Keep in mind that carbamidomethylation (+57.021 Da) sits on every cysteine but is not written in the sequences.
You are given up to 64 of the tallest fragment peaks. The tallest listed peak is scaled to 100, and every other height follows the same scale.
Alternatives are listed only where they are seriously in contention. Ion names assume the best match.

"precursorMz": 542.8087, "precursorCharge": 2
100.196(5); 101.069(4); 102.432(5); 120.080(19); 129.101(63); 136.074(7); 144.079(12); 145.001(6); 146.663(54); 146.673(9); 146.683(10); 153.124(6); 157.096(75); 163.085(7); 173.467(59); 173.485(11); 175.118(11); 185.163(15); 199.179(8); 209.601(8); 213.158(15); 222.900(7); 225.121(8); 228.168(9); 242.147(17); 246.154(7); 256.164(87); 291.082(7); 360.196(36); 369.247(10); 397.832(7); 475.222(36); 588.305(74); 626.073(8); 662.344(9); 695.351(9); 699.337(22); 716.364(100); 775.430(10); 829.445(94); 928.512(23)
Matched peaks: 175.118 (y1), 246.154 (y2), 360.196 (y3), 475.222 (y4), 588.305 (y5), 716.364 (y6), 829.445 (y7), 928.512 (y8), 157.096 (b1), 256.164 (b2), 369.247 (b3), 699.337 (y6-NH3), 129.101 (a1), 228.168 (a2), 185.163 (internal-VL-CO), 213.158 (internal-VL), 242.147 (internal-LQ), 101.069 (Imm-Q)
Best match: (+43.01)-LVLQIDNAR, probable, 90%
Modified residues: carbamylation on the N-terminus
Chemical formula: C46H81N15O15
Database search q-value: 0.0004
Order not fixed by the main ion series: none

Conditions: Species sampled: Labeo rohita. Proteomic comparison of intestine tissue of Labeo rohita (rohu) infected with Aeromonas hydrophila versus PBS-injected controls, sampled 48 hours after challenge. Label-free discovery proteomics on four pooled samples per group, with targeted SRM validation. Recorded for this sample: material: intestine tissue; treatment: vehicle (PBS injection); time: 48 hours post infection. Protease used: trypsin. Instrument: Orbitrap Fusion (fragmentation by HCD).